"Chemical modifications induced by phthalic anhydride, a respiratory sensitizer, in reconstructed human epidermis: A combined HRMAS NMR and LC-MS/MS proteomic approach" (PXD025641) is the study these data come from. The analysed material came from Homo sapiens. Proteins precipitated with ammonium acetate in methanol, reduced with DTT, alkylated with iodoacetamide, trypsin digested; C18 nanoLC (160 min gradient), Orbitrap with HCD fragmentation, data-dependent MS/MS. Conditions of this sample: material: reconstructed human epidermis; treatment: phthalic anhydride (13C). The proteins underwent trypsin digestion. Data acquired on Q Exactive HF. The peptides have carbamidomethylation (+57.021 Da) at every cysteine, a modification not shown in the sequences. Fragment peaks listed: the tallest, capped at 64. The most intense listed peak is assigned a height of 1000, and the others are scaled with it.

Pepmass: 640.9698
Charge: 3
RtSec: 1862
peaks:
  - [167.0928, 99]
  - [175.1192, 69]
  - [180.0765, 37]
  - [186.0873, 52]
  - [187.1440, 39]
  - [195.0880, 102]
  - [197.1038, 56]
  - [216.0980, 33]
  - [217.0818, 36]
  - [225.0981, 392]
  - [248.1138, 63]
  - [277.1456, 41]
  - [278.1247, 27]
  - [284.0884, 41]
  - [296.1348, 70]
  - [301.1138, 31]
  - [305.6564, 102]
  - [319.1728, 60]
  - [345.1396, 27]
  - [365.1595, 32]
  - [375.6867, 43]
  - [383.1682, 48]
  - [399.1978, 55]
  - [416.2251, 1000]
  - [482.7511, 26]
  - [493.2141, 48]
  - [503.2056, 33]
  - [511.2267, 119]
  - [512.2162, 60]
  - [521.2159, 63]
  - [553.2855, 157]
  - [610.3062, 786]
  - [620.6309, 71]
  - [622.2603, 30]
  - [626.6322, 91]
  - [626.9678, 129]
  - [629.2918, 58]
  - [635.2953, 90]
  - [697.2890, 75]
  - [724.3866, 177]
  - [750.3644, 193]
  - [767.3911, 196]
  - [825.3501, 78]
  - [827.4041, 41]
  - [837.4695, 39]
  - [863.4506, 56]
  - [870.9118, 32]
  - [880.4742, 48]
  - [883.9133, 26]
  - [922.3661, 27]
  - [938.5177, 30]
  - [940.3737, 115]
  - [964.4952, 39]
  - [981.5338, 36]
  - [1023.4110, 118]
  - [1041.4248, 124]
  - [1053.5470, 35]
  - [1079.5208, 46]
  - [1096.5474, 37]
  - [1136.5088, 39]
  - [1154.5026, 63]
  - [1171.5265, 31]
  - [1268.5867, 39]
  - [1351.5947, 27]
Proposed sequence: HSASQEGQDTIR[Deamidated]GHPGSR (prob. 90%)
Species: Homo sapiens; Order taken from the database: H1-S2, E6-G7, G16-S17
Matched peaks: 175.1192 is y1+ | 319.1728 is y3+ | 416.2251 is y4+ | 553.2855 is y5+ | 277.1456 is y5++ | 610.3062 is y6+ | 305.6564 is y6++ | 767.3911 is y7+ | 880.4742 is y8+ | 1096.5474 is y10+ | 225.0981 is b2+ | 296.1348 is b3+ | 383.1682 is b4+ | 511.2267 is b5+ | 697.2890 is b7+ | 825.3501 is b8+ | 940.3737 is b9+ | 1041.4248 is b10+ | 521.2159 is b10++ | 1154.5026 is b11+ | 399.1978 is y4-NH3+ | 750.3644 is y7-NH3+ | 375.6867 is y7-NH3++ | 863.4506 is y8-NH3+ | 964.4952 is y9-NH3+ | 482.7511 is y9-NH3++ | 1079.5208 is y10-NH3+ | 883.9133 is y17-NH3++ | 278.1247 is b3-H2O+ | 365.1595 is b4-H2O+ | 493.2141 is b5-H2O+ | 622.2603 is b6-H2O+ | 922.3661 is b9-H2O+ | 1023.4110 is b10-H2O+ | 1351.5947 is b13-NH3+ | 197.1038 is a2+ | 635.2953 is p-NH3+++ | 167.0928 is GH-CO internal | 186.0873 is GQ internal | 195.0880 is GH internal | 216.0980 is SQ internal | 217.0818 is DT internal | 301.1138 is GQD internal | 345.1396 is SQE internal